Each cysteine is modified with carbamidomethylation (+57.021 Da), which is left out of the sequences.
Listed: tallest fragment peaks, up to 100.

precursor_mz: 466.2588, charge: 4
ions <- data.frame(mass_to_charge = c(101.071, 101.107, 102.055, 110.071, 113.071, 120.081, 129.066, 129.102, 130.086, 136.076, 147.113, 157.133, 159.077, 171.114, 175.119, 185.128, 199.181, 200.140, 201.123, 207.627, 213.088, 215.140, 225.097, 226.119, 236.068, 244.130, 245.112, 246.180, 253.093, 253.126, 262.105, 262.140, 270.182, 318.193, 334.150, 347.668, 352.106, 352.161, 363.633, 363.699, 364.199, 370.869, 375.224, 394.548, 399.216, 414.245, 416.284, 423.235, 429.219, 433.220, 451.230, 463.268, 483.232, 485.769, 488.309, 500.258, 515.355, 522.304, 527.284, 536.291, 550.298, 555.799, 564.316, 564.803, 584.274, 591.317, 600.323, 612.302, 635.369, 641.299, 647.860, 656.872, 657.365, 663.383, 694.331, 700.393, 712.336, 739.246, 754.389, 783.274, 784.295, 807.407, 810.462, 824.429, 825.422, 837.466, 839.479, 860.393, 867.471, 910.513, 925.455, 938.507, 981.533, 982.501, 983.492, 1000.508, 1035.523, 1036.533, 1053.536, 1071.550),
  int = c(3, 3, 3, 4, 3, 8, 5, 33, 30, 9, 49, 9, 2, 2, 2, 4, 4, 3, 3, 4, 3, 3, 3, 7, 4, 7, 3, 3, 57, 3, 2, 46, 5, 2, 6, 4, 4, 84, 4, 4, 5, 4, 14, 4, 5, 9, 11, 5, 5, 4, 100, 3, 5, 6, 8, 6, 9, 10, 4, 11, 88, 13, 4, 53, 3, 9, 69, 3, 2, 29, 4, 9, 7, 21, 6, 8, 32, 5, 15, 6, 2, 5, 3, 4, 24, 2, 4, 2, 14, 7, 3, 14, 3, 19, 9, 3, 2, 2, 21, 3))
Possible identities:
1) DHVVVLAGTNRPDILDK [firm]
Mods: none
Formula: C81H136N24O26
Monoisotopic mass: 1861.0058 Da
Error: +0.2 ppm
Matched intensity: 66%
Bonds covered: 13 of 16
Source protein: Mitochondrial inner membrane m-AAA protease component YTA12 (YTA12, P40341)
Species: Saccharomyces cerevisiae
Stretches of unproven order: D1-H2, N10-R11, P12-D13
Assigned peaks:
m/z 101.071: int AG-CO
m/z 101.107: imm(K)
m/z 110.071: imm(H)
m/z 129.066: int AG
m/z 129.102: y1-H2O
m/z 130.086: y1-NH3
m/z 147.113: y1
m/z 157.133: int LA-CO
m/z 159.077: int GT
m/z 185.128: int LA
m/z 213.088: int PD
m/z 225.097: a2
m/z 226.119: b4^2+
m/z 244.130: y2-H2O
m/z 245.112: y2-NH3
m/z 253.093: b2
m/z 262.140: y2
m/z 334.150: b3-H2O
m/z 352.161: b3
m/z 375.224: y3
m/z 423.235: a4
m/z 429.219: int GTNR
m/z 433.220: b4-H2O
m/z 451.230: b4
m/z 483.232: int NRPD
m/z 485.769: y8^2+
m/z 488.309: y4
m/z 522.304: a5
m/z 527.284: y9-H2O^2+
m/z 536.291: y9^2+
m/z 550.298: b5
m/z 555.799: y10-H2O^2+
m/z 564.803: y10^2+
m/z 591.317: y11-H2O^2+
m/z 600.323: y11^2+
m/z 647.860: y12-H2O^2+
m/z 663.383: b6
m/z 700.393: y6

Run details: This one is from Saccharomyces cerevisiae. Experimental condition: material: mitochondria. The enzyme used for digestion was trypsin. Instrument for these spectra: Orbitrap Exploris 480.